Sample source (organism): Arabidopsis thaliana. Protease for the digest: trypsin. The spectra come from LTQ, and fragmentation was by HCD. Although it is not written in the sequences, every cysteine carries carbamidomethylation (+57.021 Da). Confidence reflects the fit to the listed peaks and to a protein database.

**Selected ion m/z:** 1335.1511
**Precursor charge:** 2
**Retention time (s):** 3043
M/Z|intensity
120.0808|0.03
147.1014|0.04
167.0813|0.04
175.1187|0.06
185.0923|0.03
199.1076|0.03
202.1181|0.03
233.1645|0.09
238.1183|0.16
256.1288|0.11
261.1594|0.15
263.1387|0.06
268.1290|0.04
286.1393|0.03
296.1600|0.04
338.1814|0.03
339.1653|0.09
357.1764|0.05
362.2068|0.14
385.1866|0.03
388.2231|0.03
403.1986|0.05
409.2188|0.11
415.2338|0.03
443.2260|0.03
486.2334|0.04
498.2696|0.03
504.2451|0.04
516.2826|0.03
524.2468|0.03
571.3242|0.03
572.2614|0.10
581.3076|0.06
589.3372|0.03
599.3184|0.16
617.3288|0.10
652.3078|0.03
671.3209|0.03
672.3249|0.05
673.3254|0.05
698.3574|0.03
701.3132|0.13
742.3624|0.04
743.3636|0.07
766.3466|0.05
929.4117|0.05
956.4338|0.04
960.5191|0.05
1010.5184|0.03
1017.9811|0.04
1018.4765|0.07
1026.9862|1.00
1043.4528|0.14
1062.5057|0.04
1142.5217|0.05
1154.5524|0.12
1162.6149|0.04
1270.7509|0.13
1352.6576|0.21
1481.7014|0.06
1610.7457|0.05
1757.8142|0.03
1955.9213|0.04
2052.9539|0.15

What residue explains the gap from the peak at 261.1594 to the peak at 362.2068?
The residue mass of threonine (T) is 101.0477, which matches the gap of 101.0474.

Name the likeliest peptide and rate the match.
FITPSAPPTFEEPLVNYNQDAYR
ID confidence: 99%
Lower-ranked matches: nothing close

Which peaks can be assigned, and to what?
imm F at 120.0808, internal PS-H2O at 167.0813, y1 at 175.1187, internal PS at 185.0923, internal TP at 199.1076, a2 at 233.1645, internal PSA-H2O at 238.1183, internal PSA at 256.1288, b2 at 261.1594, internal TPS-H2O at 268.1290, internal TPS at 286.1393, internal PPT at 296.1600, y2 at 338.1814, internal TPSA at 357.1764, b3 at 362.2068, y3 at 409.2188, internal PPTF at 443.2260, y4 at 524.2468, a6 at 589.3372, b6-H2O at 599.3184, b6 at 617.3288, y5 at 652.3078, internal PPTFEE at 701.3132, y6 at 766.3466, y7 at 929.4117, y17-H2O 2+ at 1017.9811, y17-NH3 2+ at 1018.4765, y17 2+ at 1026.9862, y8 at 1043.4528, y18 2+ at 1062.5057, y9 at 1142.5217, y20 2+ at 1154.5524, y11 at 1352.6576, y12 at 1481.7014, y13 at 1610.7457, y14 at 1757.8142, y16 at 1955.9213, y17 at 2052.9539

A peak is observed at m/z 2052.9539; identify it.
The peak at m/z 2052.9539 is the ion y17, which here means the last 17 residues (PPTFEEPLVNYNQDAYR), charge 1+.

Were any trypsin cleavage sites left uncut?
No missed cleavages.